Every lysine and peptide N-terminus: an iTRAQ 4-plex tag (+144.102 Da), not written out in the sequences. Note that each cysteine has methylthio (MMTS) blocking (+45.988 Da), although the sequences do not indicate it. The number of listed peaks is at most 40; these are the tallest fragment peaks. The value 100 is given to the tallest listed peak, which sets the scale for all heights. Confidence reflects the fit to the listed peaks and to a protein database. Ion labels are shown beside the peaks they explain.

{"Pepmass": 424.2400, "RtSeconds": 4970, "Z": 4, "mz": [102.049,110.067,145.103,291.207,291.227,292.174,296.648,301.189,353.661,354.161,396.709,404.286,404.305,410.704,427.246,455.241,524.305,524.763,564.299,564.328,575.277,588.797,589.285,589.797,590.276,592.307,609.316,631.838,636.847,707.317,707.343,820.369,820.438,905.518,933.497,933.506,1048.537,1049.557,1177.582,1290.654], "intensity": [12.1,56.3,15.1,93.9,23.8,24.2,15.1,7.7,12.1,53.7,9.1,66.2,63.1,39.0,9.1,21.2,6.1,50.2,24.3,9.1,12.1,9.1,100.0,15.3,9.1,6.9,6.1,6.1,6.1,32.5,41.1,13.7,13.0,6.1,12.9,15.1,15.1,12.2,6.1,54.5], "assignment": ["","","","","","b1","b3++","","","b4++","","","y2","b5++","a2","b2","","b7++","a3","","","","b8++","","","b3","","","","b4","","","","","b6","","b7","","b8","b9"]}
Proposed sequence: FYHDLIDELLK (60%) or FYHDLIDELIK (40%)
These differ only by I and L, which have the same mass.
Measured neutral mass: 1692.931 Da

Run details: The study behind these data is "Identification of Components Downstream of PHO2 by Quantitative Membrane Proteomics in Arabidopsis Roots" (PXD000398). Organism: Arabidopsis thaliana. The sample: material: root; fraction: SCX fraction 48. The protein sample was treated with trypsin for digestion. MS instrument: TripleTOF 5600.